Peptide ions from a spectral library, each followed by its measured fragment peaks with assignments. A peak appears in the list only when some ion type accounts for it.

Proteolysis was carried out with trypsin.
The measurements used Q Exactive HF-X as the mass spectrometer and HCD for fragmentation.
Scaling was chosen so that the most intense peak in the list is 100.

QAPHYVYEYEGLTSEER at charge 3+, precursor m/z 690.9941
102.057; 21 E immonium,
136.078; 100 Y immonium,
175.121; 12 y1,
265.122; 12 int YE-28,
293.117; 21 int YE,
304.165; 15 y2,
350.138; 10 int YEG,
433.210; 9 y3,
485.730; 12 b8-18^2+,
494.737; 8 b8^2+,
520.243; 32 y4,
580.261; 9 b5-17,
621.292; 65 y5,
678.345; 8 b6-18,
679.330; 16 b6-17,
696.356; 9 b6,
734.377; 10 y6,
789.370; 7 int PHYVYE,
791.400; 74 y7,
842.398; 9 b7-17,
859.423; 7 b7,
902.431; 8 y8-18,
920.444; 28 y8,
970.455; 7 b8-18,
971.442; 17 b8-17,
988.465; 25 b8,
1083.507; 13 y9,
1151.532; 7 b9
Certainty: almost certain, 99%

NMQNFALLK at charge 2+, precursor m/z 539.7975
101.073; 32 Q immonium,
104.054; 48 M immonium,
120.082; 50 F immonium,
129.104; 40 y1-18,
130.088; 37 y1-17,
147.115; 81 y1,
218.099; 100 a2,
229.066; 18 b2-17,
246.094; 29 b2,
260.200; 39 y2,
333.160; 25 int NFA,
373.285; 27 y3,
374.153; 18 b3,
444.324; 24 y4,
591.394; 23 y5,
705.439; 65 y6,
816.471; 52 y7-17,
833.497; 89 y7
Certainty: almost certain, 99%